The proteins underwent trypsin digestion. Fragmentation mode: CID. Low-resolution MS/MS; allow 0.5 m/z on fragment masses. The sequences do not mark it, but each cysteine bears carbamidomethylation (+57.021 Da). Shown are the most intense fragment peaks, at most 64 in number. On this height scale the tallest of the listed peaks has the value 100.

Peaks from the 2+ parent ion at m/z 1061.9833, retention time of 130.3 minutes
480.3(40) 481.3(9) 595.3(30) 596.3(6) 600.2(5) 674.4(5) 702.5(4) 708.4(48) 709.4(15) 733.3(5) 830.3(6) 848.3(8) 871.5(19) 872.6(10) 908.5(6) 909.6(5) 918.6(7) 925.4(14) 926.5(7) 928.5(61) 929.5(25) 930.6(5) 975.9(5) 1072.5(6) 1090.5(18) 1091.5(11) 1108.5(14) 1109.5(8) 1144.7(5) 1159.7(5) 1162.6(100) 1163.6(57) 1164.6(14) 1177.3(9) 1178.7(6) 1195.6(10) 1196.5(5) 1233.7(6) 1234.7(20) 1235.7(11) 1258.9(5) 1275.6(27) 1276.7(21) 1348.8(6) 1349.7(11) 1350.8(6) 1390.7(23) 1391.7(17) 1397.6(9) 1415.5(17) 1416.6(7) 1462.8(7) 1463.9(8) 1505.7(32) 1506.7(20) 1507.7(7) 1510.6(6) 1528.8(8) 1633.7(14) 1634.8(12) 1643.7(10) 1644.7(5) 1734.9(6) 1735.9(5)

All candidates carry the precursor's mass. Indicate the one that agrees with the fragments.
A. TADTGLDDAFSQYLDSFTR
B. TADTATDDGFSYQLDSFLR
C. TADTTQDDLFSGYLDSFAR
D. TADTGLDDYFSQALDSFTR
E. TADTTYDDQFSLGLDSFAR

C - TADTTQDDLFSGYLDSFAR. Matching b and y ions: 4 for A, 5 for B, 20 for C, 4 for D and 10 for E.

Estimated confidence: very strong
Fragment annotation:
- 480.3: y4
- 595.3: y5
- 708.4: y6
- 871.5: y7
- 928.5: y8
- 1162.6: y10
- 1275.6: y11
- 1390.7: y12
- 1505.7: y13
- 1633.7: y14
- 1734.9: y15
- 918.6: y16++
- 975.9: y17++
- 733.3: b7
- 848.3: b8
- 1108.5: b10
- 1195.6: b11
- 1415.5: b13
- 1528.8: b14
- 1643.7: b15
- 600.2: b6-H2O
- 830.3: b8-H2O
- 1090.5: b10-H2O
- 1397.6: b13-H2O
- 1510.6: b14-H2O
- 481.3: y4 isotope
- 596.3: y5 isotope
- 709.4: y6 isotope
- 872.6: y7 isotope
- 929.5: y8 isotope
- 1091.5: b10-H2O isotope
- 1109.5: b10 isotope
- 1163.6: y10 isotope
- 1196.5: b11 isotope
- 1276.7: y11 isotope
- 1391.7: y12 isotope
- 1416.6: b13 isotope
- 1506.7: y13 isotope
- 1634.8: y14 isotope
- 1644.7: b15 isotope
- 1735.9: y15 isotope